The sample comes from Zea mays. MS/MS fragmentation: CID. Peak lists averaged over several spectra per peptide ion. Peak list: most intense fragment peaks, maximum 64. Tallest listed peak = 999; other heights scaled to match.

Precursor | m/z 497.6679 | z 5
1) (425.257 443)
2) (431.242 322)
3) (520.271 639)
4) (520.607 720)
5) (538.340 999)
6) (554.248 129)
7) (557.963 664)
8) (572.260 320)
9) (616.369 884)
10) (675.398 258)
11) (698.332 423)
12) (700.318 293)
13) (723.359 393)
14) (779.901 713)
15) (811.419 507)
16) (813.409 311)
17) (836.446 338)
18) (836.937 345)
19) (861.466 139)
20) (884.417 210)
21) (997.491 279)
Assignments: 425.257 (y3 +HLR) | 538.340 (y4 +L) | 675.398 (y5 +H) | 861.466 (y6 +W) | 431.242 (y6^2) | 723.359 (y11^2) | 779.901 (y12^2 +I) | 520.271 (y12^3) | 836.446 (y13^2 +I) | 557.963 (y13^3) | 572.260 (b5) | 700.318 (b6 +Q) | 813.409 (b7 +L) | 554.248 (b5-H2O) | 520.607 (y12^3 iso1) | 836.937 (y13^2 iso1)
Peptide: SQLQDQLIITRPDDWHLHLR [90%]
Modified residues: none; Calculated mass: 2483.3033 Da; Explained intensity: 75%; Bonds covered: 9 of 19